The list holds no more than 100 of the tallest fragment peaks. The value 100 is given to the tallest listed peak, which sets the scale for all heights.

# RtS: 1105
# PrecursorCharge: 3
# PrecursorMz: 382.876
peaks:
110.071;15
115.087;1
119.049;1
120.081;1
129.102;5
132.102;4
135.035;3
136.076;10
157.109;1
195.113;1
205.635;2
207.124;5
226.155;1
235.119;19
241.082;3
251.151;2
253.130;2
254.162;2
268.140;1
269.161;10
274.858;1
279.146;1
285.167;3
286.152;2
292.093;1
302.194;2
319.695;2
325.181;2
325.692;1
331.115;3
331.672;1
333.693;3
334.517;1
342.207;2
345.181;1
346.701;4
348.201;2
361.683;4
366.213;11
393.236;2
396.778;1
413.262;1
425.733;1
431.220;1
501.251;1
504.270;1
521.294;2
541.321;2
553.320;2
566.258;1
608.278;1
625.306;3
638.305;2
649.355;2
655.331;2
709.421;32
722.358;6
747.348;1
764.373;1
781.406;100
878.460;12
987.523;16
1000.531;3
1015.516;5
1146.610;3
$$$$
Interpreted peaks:
132.102: y1
269.161: y2
366.213: y3
254.162: b2
205.635: b3(2+)
333.693: b5(2+)
781.406: b6
878.460: b7
1015.516: b8
251.151: y2-18
348.201: y3-18
393.236: b3-17
521.294: b4-17
649.355: b5-17
325.181: b5-17(2+)
764.373: b6-17
431.220: b7-17(2+)
987.523: a8
1146.610: precursor
207.124: internal PH-28
235.119: internal PH
285.167: internal RQ
625.306: internal PRQQD
722.358: internal PRQQDP
110.071: immonium H
Candidate peptides: {"RPRQQDPHL": 0.99}
Calculated mass: 1145.6054 Da
Explained intensity: 68%
Bond coverage: 6 of 8
Observed mass: 1145.606 Da
Stretches of unproven order: R1-P2

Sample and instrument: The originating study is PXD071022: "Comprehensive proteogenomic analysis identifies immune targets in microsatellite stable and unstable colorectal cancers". The sample originates from Homo sapiens. The peptides were not produced by a protease digestion step. The peptides were measured on Orbitrap Ascend.